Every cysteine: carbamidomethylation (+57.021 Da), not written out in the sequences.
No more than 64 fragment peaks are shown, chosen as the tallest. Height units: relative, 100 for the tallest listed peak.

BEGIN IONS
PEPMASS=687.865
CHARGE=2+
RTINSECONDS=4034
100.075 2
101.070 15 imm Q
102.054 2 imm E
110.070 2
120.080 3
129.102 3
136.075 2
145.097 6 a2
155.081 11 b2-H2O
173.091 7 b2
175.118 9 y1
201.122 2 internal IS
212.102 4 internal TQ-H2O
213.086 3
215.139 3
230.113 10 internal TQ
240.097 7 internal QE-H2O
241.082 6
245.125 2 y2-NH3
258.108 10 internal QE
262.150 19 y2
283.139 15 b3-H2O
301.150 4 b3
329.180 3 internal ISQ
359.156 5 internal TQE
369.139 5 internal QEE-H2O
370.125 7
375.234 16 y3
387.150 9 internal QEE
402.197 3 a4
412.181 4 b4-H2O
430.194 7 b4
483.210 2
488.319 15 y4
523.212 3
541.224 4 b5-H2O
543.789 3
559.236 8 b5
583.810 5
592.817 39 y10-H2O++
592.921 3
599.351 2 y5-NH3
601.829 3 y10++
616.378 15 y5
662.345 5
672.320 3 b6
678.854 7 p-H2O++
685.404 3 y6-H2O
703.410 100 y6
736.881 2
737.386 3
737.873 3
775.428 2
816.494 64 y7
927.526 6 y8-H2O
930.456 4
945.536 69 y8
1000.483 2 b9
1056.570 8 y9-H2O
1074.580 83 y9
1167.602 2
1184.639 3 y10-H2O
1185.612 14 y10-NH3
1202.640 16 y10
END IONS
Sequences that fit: {"ATQEEISQLLSR": 0.99}
Modifications: none | Elemental formula: C57H99N17O22 | Theoretical neutral mass: 1373.7151 Da | Matched intensity: 90% | Bond coverage: 10 of 11 | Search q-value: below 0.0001 | Protein: Uncharacterized protein (TGME49_314480, S8ER74) | Location: 341-352 | Protein's organism: Toxoplasma gondii | Precursor neutral mass: 1373.715 Da

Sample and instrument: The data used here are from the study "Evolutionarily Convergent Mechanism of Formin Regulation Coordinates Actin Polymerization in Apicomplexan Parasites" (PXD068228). Taxonomy: Toxoplasma gondii ME49. Conditions of this sample: strain: ME49; extract: in-gel tryptic digest. Cleaved with trypsin. Recorded on Orbitrap Eclipse.